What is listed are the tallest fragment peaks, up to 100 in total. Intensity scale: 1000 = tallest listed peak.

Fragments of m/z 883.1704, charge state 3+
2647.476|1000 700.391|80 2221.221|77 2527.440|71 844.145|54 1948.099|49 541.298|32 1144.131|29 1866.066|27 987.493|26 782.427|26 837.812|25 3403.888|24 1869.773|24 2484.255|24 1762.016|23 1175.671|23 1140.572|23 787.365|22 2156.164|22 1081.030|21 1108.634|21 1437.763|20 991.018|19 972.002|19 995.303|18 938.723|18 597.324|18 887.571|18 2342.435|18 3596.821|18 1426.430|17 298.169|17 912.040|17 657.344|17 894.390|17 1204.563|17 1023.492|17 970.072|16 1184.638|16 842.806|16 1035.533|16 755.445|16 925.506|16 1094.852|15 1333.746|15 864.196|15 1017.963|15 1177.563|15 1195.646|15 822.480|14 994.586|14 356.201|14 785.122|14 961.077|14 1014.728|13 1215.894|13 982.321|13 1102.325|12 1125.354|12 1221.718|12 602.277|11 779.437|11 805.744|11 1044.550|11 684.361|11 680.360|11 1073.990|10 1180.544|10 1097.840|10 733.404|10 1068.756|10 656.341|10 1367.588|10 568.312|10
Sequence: [Acetyl]-AALKDQLIVNLLKEEQVPQNKIT
Probability correct: 90%
Monoisotopic mass: 2646.4956 Da
Matched intensity: 55%
Backbone bonds with an ion: 9 of 22
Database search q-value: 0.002
Order taken from the database: A1-L3, K4-D5, Q6-L7, I8-V9, K13-V17, P18-N20, K21-T23
Peak assignments: 298.169 [b_3], 541.298 [b_5], 657.344 [y_11^2], 700.391 [y_6], 782.427 [b_7], 994.586 [b_9], 1108.634 [b_10], 1144.131 [b_20^2], 1175.671 [y_20^2], 1221.718 [b_11], 1866.066 [y_16], 1948.099 [b_17], 2156.164 [b_19-NH3], 2647.476 [parent]

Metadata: Taxon: Rattus norvegicus. Released neuropeptides captured on C18 microbeads placed on striatal slices, eluted and analysed by nanoLC-nanoESI-TIMS-MS/MS on a Bruker timsTOF Pro 2. The sample: material: striatal slice releasate; extract: C18 microbead capture. A protease was not used on the sample before the peptides were measured. The measurements were made on timsTOF Pro 2.